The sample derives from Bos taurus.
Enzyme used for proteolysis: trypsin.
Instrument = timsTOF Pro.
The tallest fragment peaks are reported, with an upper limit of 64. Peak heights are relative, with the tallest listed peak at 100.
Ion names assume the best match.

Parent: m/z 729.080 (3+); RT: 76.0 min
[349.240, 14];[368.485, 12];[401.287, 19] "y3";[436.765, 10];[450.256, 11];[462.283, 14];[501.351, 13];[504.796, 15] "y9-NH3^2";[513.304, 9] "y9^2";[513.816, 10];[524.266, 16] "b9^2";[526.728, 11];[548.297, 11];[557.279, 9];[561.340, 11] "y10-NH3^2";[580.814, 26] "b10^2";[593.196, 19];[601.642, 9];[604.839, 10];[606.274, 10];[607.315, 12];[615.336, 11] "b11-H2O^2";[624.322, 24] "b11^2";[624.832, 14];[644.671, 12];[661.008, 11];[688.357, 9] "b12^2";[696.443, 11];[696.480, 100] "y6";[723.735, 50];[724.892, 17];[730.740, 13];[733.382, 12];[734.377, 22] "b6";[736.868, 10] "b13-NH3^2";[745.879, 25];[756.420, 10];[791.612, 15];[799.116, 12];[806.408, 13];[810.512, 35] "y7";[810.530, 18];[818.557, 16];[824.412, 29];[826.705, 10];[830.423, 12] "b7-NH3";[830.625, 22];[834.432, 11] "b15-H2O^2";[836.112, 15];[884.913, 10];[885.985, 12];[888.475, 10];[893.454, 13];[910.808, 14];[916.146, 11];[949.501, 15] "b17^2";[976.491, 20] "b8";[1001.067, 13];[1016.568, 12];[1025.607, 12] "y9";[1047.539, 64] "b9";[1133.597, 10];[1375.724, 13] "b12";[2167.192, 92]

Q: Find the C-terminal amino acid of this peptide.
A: Arginine [R].

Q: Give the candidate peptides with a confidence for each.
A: KFESEILEAISQNPVVIIR (confident)

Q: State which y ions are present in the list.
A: y3, y6, y7 and y9.